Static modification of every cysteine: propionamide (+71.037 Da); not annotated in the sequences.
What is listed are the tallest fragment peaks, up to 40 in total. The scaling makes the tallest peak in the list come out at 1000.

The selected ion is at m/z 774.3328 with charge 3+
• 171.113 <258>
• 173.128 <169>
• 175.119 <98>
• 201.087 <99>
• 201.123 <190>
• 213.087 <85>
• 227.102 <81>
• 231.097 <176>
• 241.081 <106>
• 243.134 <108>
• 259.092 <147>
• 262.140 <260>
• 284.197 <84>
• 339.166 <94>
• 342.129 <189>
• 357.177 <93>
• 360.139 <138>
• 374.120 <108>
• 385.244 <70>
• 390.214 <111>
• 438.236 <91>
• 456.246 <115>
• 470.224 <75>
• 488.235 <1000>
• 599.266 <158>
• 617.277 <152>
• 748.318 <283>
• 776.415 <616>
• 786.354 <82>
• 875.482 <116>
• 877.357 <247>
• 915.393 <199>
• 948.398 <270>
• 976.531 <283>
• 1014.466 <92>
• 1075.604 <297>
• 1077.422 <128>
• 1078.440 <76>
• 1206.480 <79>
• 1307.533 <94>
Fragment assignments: 262.14 (y2); 488.24 (y4); 617.28 (y5); 748.32 (y6); 877.36 (y7); 948.40 (y8); 1206.48 (y10); 1307.53 (y11); 171.11 (b2); 284.20 (b3); 786.35 (b7); 915.39 (b8); 1014.47 (b9); 470.22 (y4-H2O); 599.27 (y5-H2O); 173.13 (int(VT-CO)); 201.09 (int(EA)); 201.12 (int(VT)); 213.09 (int(TE-H2O)); 227.10 (int(EP)); 231.10 (int(TE)); 241.08 (int(EE-H2O)); 243.13 (int(LE)); 259.09 (int(EE)); 342.13 (int(PED)); 360.14 (int(TEE)); 374.12 (int(EED))
ID: AVLEEDEEVTEEAEMEPEDK, probability 0.99
Molecular formula: C95H149N21O44S
Monoisotopic mass: 2319.9788 Da
Explained intensity: 69%
Taxon: Homo sapiens
Neutral mass: 2319.977 Da
Residues whose order the peaks leave open: A1-V2, E4-E7, P17-E18, D19-K20

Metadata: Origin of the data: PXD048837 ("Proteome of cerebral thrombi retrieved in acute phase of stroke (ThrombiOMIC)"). The sample was prepared from Homo sapiens. Recorded for this sample: material: cerebral thrombus; clinical group: acute ischemic stroke with large vessel occlusion; treatment: mechanical thrombectomy; extract: gel portion 130-40 kDa, in-gel tryptic digest. Peptides were produced with trypsin as the protease. Which instrument and fragmentation? Q Exactive and HCD.